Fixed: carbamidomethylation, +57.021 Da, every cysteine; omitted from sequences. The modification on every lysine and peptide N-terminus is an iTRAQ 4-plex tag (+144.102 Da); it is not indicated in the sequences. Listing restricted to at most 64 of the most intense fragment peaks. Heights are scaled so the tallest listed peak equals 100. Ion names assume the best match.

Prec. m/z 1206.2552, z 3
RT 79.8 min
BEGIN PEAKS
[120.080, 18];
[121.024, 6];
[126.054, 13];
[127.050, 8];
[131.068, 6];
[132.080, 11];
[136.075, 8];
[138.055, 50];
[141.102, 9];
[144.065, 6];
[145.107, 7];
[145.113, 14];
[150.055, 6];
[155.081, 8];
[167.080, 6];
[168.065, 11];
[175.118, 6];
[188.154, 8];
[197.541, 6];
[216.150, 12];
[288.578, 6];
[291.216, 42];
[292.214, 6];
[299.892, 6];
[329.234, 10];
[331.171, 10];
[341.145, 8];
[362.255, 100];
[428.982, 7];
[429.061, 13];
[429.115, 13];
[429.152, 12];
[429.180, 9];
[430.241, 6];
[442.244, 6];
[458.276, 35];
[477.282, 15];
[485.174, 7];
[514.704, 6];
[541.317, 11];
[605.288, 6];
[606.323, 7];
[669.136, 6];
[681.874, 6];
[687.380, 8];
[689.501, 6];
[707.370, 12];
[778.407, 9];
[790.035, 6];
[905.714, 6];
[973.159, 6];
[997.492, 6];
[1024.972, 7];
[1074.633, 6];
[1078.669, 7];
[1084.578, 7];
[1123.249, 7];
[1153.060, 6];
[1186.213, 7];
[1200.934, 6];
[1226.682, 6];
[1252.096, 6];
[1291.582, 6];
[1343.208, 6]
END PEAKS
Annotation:
| m/z | ion |
|---|---|
| 291.216 | y1+ +K |
| 362.255 | y2+ +A |
| 477.282 | y3+ +D |
| 606.323 | y4+ +E |
| 707.370 | y5+ +T |
| 778.407 | y6+ +A |
| 216.150 | b1+ +A |
| 329.234 | b2+ +L |
| 458.276 | b3+ +E |
| 687.380 | b5+ +TQ |
| 541.317 | b4-H2O+ |
| 188.154 | a1+ |
Hits:
#1 ALETQM(+15.99)EEM(+15.99)KTQLEELEDELQATEDAK	probable, 90%
PTMs: oxidation on M6 and oxidation on M9
Formula: C142[13C]9H250N35[15N]3O59S2
Calculated monoisotopic mass: 3615.7385 Da
Error: +1.5 ppm
Intensity explained: 38%
Bond coverage: 10 of 26
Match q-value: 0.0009
Protein match: Myosin-11 (MYH11, P35749)
Precursor neutral mass: 3615.744 Da

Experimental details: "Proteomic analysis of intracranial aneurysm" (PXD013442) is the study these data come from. Species sampled: Homo sapiens. Conditions of this sample: material: brain vessel tissue; groups in itraq mix: control and three intracranial aneurysm subgroups (pooled). Proteins were digested with trypsin. Which instrument and fragmentation? LTQ Orbitrap and HCD.